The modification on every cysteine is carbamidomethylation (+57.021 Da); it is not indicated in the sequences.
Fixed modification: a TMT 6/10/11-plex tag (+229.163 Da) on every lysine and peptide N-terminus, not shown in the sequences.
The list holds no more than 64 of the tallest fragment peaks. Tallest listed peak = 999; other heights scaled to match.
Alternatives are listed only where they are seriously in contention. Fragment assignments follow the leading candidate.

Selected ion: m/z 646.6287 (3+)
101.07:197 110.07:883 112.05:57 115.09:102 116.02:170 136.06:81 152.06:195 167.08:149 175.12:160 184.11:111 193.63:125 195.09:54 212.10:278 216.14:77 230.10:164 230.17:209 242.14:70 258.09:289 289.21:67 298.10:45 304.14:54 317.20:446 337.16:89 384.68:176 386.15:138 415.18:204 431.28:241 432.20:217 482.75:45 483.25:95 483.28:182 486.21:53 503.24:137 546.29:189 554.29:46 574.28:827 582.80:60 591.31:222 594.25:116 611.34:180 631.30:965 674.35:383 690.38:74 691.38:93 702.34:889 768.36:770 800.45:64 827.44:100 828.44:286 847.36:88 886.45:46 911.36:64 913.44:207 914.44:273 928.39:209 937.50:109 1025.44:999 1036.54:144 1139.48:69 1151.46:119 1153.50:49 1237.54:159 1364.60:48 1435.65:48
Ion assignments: 175.12 (y1); 432.20 (y3); 503.24 (y4); 631.30 (y6); 768.36 (y7); 384.68 (y7^2); 928.39 (y8); 1025.44 (y9); 1139.48 (y10); 317.20 (b1); 574.28 (b3); 702.34 (b4); 913.44 (b6); 1364.60 (b10); 1435.65 (b11); 415.18 (y3-NH3); 486.21 (y4-NH3); 911.36 (y8-NH3); 1153.50 (b8-NH3); 289.21 (a1); 546.29 (a3); 674.35 (a4); 184.11 (internal PN-CO); 195.09 (internal HG); 212.10 (internal PN); 230.10 (internal PC-CO); 258.09 (internal PC); 298.10 (internal CH); 337.16 (internal HGAA); 386.15 (internal PCQ); 594.25 (internal PCHGAA); 101.07 (imm. Q); 110.07 (imm. H); 230.17 (whole tag)
Best hit: SPCQPNPCHGAAPCR
Certainty: 0.99
Lower-ranked matches: none close
PTMs: only the fixed ones
Chemical formula: C75[13C]4H125N26[15N]O24S3
Mass error: -0.8 ppm
Bonds covered: 12 of 14
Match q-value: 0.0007
From protein: Agrin (AGRN, O00468)
Species: Homo sapiens
Observed mass: 1936.864 Da
Stretches of unproven order: P2-C3, P13-C14

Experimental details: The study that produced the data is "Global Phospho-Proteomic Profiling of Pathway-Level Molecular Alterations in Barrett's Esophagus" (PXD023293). Sample species: Homo sapiens. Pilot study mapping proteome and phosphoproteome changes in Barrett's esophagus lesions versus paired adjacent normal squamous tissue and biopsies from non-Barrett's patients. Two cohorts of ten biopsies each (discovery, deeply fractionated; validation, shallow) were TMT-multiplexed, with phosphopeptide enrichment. Experimental condition: material: esophageal biopsy; multiplexed: Barrett's esophagus, paired adjacent normal and non-Barrett's control biopsies. Cleavage enzyme: trypsin. Acquisition instrument: Q Exactive HF-X. Note that fragments of known charge are reported as if singly charged.